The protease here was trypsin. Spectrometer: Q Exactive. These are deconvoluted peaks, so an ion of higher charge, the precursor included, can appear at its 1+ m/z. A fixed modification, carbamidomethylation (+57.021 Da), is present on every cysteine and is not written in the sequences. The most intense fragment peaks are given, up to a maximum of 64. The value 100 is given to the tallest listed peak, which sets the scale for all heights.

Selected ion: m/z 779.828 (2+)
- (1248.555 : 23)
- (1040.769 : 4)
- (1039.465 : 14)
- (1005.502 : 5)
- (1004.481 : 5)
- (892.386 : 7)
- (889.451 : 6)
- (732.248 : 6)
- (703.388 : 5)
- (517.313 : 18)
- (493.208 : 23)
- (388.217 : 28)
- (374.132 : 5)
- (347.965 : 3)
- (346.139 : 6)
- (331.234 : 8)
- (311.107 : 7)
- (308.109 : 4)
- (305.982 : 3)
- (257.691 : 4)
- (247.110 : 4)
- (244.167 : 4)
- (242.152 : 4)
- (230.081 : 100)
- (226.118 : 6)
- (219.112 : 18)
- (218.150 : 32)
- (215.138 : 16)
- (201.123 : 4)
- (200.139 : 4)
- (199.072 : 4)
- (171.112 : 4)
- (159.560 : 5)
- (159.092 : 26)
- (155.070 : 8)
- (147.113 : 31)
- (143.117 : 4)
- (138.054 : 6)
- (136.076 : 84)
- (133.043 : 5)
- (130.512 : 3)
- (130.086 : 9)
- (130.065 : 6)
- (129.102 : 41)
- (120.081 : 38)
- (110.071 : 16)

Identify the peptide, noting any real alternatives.
1) YM(ox)DEDGEWWIAK 99%

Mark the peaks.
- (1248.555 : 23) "y10"
- (1040.769 : 4) "unassigned"
- (1039.465 : 14) "unassigned"
- (1005.502 : 5) "unassigned"
- (1004.481 : 5) "y8"
- (892.386 : 7) "unassigned"
- (889.451 : 6) "y7"
- (732.248 : 6) "unassigned"
- (703.388 : 5) "y5"
- (517.313 : 18) "y4"
- (493.208 : 23) "unassigned"
- (388.217 : 28) "unassigned"
- (374.132 : 5) "unassigned"
- (347.965 : 3) "unassigned"
- (346.139 : 6) "unassigned"
- (331.234 : 8) "y3"
- (311.107 : 7) "b2"
- (308.109 : 4) "unassigned"
- (305.982 : 3) "unassigned"
- (257.691 : 4) "unassigned"
- (247.110 : 4) "b2-CH4SO"
- (244.167 : 4) "unassigned"
- (242.152 : 4) "unassigned"
- (230.081 : 100) "unassigned"
- (226.118 : 6) "unassigned"
- (219.112 : 18) "unassigned"
- (218.150 : 32) "y2"
- (215.138 : 16) "unassigned"
- (201.123 : 4) "y2-NH3"
- (200.139 : 4) "y2-H2O"
- (199.072 : 4) "unassigned"
- (171.112 : 4) "unassigned"
- (159.560 : 5) "unassigned"
- (159.092 : 26) "imm(W)"
- (155.070 : 8) "unassigned"
- (147.113 : 31) "y1"
- (143.117 : 4) "unassigned"
- (138.054 : 6) "unassigned"
- (136.076 : 84) "imm(Y)"
- (133.043 : 5) "unassigned"
- (130.512 : 3) "unassigned"
- (130.086 : 9) "y1-NH3"
- (130.065 : 6) "unassigned"
- (129.102 : 41) "y1-H2O"
- (120.081 : 38) "unassigned"
- (110.071 : 16) "unassigned"

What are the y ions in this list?
y1, y2, y3, y4, y5, y7, y8 and y10.

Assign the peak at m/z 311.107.
The ion b2 gives the peak at m/z 311.107; it corresponds to the first 2 residues (YM), charge 1+.

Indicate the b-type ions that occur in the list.
b2.

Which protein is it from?
Cysteine-rich secretory protein LCCL domain-containing 1 (CRISPLD1, Q9H336), residues 39 to 50.